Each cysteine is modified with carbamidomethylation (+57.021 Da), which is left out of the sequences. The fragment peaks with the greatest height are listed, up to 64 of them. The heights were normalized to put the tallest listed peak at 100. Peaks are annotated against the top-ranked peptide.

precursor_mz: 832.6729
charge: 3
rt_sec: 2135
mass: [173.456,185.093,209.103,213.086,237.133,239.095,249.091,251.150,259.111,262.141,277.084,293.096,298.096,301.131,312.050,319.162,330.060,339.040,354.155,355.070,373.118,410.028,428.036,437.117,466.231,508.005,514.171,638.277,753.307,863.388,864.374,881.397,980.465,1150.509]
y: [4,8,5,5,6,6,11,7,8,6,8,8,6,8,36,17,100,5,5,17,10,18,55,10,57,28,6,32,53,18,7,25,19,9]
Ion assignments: 262.141 = y2; 319.162 = y3; 466.231 = y4; 638.277 = y6; 753.307 = y7; 881.397 = y8; 980.465 = y9; 277.084 = b2; 437.117 = b3; 863.388 = y8-18; 864.374 = y8-17; 213.086 = b2-64; 373.118 = b3-64; 249.091 = a2; 237.133 = internal-HV; 251.150 = internal-LH; 298.096 = internal-CH; 514.171 = internal-CHTD
Proposed peptide: M(ox)ECCGVCHTDLHVKN(deam)GDFGDK 0.90
Mods: oxidation on M1 and deamidation on N15
Precursor error: -0.2 ppm
Residues the ladder does not order: M1-E2, C4-H12, G16-D17, D20-K21

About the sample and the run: Sample species: Klebsiella pneumoniae. Experimental condition: extract: phosphopeptide enrichment. The sample was digested using trypsin. Mass spectrometer: TripleTOF 5600.